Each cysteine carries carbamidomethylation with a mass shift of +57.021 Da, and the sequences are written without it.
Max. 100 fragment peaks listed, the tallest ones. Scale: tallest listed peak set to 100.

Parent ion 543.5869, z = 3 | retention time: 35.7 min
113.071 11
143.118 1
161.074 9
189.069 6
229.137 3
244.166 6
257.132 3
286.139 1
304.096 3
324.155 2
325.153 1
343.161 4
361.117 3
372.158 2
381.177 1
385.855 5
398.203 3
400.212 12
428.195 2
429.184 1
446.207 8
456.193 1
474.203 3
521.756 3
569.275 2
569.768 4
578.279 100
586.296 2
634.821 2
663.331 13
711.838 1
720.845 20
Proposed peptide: GMDGLP[+15.9949]GADGRP[+15.9949]GAP[+15.9949]GR (0.40) or something unlisted (0.60)
Neutral mass: 1627.739 Da
Peak labels: a2 at 161.074, b2 at 189.069, int DGL at 286.139, b3 at 304.096, b4 at 361.117, y8²⁺ at 400.212, a5 at 446.207, b5-H2O at 456.193, b5 at 474.203, y11²⁺ at 521.756, y12-NH3²⁺ at 569.768, y12²⁺ at 578.279, y6 at 586.296, y13²⁺ at 634.821, y14²⁺ at 663.331, y15-H2O²⁺ at 711.838, y15²⁺ at 720.845

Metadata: Species listed for the study: Caenorhabditis briggsae and Pristionchus pacificus. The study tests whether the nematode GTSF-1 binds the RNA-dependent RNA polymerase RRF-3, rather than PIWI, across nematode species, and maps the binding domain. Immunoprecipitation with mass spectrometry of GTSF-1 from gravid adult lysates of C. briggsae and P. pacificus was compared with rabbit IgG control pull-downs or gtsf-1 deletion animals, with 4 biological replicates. Sample conditions: material: whole animals (gravid adults); genotype: wild type; treatment: IgG control (rabbit IgG); time: adult; extract: immunoprecipitation. Protein digestion was performed with trypsin. MS/MS on Q Exactive Plus, fragmentation by HCD.